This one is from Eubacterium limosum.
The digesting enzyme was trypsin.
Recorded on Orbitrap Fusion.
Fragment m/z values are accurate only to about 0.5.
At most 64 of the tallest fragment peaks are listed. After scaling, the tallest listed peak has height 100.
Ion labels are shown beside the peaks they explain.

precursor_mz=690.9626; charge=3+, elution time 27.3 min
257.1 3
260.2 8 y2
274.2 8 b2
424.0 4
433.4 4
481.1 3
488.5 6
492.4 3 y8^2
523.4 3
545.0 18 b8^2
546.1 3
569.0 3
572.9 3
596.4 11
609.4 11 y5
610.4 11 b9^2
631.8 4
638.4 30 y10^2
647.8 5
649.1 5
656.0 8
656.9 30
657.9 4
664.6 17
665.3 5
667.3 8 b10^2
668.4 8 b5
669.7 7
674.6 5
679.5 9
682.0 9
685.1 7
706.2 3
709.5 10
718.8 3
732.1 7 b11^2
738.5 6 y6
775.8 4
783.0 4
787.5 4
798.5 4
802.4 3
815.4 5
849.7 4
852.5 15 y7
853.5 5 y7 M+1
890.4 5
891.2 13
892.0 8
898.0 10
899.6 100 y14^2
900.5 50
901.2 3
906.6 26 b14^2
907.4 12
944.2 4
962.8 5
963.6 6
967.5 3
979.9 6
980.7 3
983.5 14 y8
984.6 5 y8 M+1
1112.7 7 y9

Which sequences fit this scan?
1. IC[Carbamidomethyl]PHC[Carbamidomethyl]QYEMNESFDIK - 99%

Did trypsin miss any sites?
None.

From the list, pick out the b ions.
b2, b5, b8, b9, b10, b11 and b14.